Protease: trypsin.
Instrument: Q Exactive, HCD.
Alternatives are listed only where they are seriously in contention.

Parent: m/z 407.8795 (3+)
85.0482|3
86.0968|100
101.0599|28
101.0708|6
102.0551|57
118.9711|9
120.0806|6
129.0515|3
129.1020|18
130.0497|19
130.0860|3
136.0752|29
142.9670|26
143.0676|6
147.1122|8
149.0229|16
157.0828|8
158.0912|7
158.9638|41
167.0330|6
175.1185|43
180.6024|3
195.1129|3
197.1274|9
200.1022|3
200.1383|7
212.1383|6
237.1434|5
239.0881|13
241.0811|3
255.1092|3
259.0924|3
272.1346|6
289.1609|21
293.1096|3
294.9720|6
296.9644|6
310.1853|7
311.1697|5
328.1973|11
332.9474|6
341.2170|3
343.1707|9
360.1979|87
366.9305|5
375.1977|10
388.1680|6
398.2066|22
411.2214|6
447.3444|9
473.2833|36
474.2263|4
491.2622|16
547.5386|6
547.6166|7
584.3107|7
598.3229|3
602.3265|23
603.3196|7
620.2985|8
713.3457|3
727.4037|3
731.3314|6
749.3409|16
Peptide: ELNGTYAIAGGR
Certainty: fairly high
PTMs: none
Formula: C52H84N16O18
Monoisotopic mass: 1220.6149 Da
Mass error: +1.4 ppm
Explained intensity: 49%
Bonds covered: 4 of 11
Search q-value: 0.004
Peak identities: y_1 (175.1185), y_3 (289.1609), y_4 (360.1979), y_4^2+ (180.6024), y_5 (473.2833), y_5^2+ (237.1434), b_7 (749.3409), y_1-17 (158.0912), y_3-17 (272.1346), y_4-17 (343.1707), b_7-18 (731.3314), a_1 (102.0551), imm. L/I (86.0968), imm. Y (136.0752)